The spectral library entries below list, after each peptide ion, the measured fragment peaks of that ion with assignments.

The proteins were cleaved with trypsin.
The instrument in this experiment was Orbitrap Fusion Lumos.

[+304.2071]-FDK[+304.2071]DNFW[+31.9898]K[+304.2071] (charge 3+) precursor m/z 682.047
221.085=149
225.043=305
226.816=961
226.832=407
230.170=412
233.180=294
239.095=264
244.094=95
285.326=96
299.062=241
300.062=154
305.214=428 = cleaved tag
323.224=117
323.764=80
354.214=130
375.716=172
388.288=195
451.286=97
451.320=505 = y(1)
452.284=223 = b(1)
477.096=106
539.330=125
557.822=374 = b(4)++
567.309=362 = b(2)
588.386=108
652.364=278 = y(2)-NH3
665.852=132
666.357=205
669.386=263 = y(2)
676.704=131
688.383=137 = b(6)++
696.389=135
739.919=167
740.727=107
745.480=151
796.930=173 = y(7)++
806.921=155
835.433=274
849.085=99
856.768=110
870.966=132
930.500=330 = y(4)
942.003=400
942.502=999
944.008=512
944.501=854
1114.635=107 = b(4)
1155.856=128
1173.081=94
1175.094=115
1231.638=123
1317.696=149
1385.638=93
1561.755=117
1705.835=201
1721.869=281
1722.866=750
1729.880=163
1730.874=416
1732.904=186
1733.896=246
1851.653=117
Match confidence: probable, 90%

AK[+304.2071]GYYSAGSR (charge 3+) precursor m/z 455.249
136.076=999 = Imm-Y
175.119=99 = y(1)
193.097=251 = internal-GY-CO
194.648=137
221.093=42 = internal-GY
223.108=37 = internal-YS-CO
226.818=202
226.833=36
230.170=39
245.125=72 = y(2)-NH3
251.103=42 = internal-YS
252.677=45 = b(2)++
297.701=49
299.140=54
302.146=66 = y(3)-NH3
305.214=329 = cleaved tag
318.196=61
319.173=129 = y(3)
348.722=103
373.184=52 = y(4)-NH3
388.288=270
390.210=242 = y(4)
408.755=78
451.320=80
460.217=52 = y(5)-NH3
461.304=301
477.242=872 = y(5)
490.332=78 = internal-K[+304.2071]G
504.346=408 = b(2)
507.357=40
509.303=29
518.326=304
530.271=37
561.368=392 = b(3)
595.376=42
622.296=81 = y(6)-H2O
623.290=37
623.349=39
625.402=48
633.354=81
640.305=736 = y(6)
647.350=42
653.396=41 = internal-K[+304.2071]GY
696.440=105 = a(4)
724.431=115 = b(4)
745.450=35
749.387=20
753.389=24
755.402=27
768.503=39
804.369=26
860.392=93 = y(8)
861.392=97 = y(8) iso1
1250.835=20
Match confidence: confident, 99%